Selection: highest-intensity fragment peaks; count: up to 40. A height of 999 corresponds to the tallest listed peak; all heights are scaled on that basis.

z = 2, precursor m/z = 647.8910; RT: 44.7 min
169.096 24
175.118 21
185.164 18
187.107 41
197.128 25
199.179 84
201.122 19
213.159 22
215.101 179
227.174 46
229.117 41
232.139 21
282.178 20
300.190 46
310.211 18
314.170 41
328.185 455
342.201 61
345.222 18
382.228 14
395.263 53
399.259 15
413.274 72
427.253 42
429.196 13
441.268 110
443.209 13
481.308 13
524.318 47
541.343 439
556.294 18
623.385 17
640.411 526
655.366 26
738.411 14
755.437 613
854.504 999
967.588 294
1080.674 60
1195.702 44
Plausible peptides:
- VDLIVDVPVLGR | 99%
Modified residues: none
Mass error: +1.4 ppm
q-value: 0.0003
Order not shown by the fragments: P8-V9
Peak assignments:
ion	m/z
y1 +R	175.12
y2 +G	232.14
y3 +L	345.22
y5 +PV	541.34
y6 +V	640.41
y7 +D	755.44
y8 +V	854.50
y9 +I	967.59
y10 +L	1080.67
y11 +D	1195.70
b2 +VD	215.10
b3 +L	328.19
b4 +I	441.27
b6 +VD	655.37
y5-NH3	524.32
y6-NH3	623.39
y7-NH3	738.41
a2	187.11
a3	300.19
a4	413.27
internal IV-CO	185.16
internal VP	197.13
internal LI-CO	199.18
internal DL-CO	201.12
internal IV	213.16
internal LI	227.17
internal DL	229.12
internal PVL	310.21
internal VDV	314.17
internal DLI	342.20
internal IVDV	427.25

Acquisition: The origin of the sample is Arabidopsis thaliana. Protease for the digest: trypsin.